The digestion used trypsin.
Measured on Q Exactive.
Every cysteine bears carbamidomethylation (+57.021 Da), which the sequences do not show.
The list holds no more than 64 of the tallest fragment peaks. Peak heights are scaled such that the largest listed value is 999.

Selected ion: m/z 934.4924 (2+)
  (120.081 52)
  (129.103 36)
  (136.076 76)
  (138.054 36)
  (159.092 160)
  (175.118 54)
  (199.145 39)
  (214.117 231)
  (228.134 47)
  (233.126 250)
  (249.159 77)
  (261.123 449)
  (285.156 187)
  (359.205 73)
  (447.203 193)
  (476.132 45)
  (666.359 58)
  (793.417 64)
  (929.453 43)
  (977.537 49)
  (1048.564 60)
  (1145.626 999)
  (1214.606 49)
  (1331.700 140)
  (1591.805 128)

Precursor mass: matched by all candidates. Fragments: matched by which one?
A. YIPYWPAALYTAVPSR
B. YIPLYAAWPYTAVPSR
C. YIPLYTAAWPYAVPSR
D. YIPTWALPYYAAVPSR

Best fit: A
How many b and y ions does each candidate match? 9 for A, 4 for B, 3 for C and 3 for D.

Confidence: 99%
Interpreted peaks:
136.08,immonium Y
159.09,immonium W
175.12,y1
233.13,internal PY-CO
249.16,a2
261.12,internal PY
359.21,y3
447.20,internal PYW
666.36,y12 2+
793.42,y7
977.54,y9
1048.56,y10
1145.63,y11
1331.70,y12
1591.81,y14